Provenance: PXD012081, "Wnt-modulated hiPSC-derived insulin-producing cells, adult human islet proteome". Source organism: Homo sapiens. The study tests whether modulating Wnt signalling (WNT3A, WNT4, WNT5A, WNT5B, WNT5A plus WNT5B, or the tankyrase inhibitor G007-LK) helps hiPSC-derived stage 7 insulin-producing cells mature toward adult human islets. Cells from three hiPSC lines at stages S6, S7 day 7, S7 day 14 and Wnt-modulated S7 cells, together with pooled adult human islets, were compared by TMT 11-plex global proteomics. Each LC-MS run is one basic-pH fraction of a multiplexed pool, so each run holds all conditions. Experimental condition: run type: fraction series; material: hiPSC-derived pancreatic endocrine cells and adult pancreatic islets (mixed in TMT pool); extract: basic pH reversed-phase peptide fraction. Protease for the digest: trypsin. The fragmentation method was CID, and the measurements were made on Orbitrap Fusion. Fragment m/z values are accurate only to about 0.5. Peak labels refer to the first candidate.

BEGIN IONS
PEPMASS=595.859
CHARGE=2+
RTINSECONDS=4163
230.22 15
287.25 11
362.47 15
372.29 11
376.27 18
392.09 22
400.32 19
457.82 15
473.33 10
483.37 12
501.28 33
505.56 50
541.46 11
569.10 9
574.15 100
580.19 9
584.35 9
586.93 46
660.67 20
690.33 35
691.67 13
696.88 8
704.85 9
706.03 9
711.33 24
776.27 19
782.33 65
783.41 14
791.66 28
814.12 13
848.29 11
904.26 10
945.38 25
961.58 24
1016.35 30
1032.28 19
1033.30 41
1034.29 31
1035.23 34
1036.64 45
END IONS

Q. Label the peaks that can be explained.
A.
y6	690.33
y8 +LT	904.26
b1 +(tmt)-G	287.25
b2 +L	400.32
b3 +T	501.28
b5 +PL	711.33
b6 +A	782.33
b7 +Y	945.38
b8 +A	1016.35
y3-17	392.09
b3-18	483.37
b4-18	580.19
a2	372.29
a3	473.33
p-18^2+	586.93
b6 isotope	783.41

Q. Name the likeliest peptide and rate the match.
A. (tmt)-GLTPLAYAR
Est. probability: 99%

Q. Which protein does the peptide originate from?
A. Arf-GAP with GTPase, ANK repeat and PH domain-containing protein 3 (AGAP3, Q96P47), residues 819 to 827.

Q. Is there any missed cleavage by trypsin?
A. No site was missed.

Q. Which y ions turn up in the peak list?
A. y6 and y8.

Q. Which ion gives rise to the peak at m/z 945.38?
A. m/z 945.38 is labelled b7, which refers to the first 7 residues (GLTPLAY), charge 1+.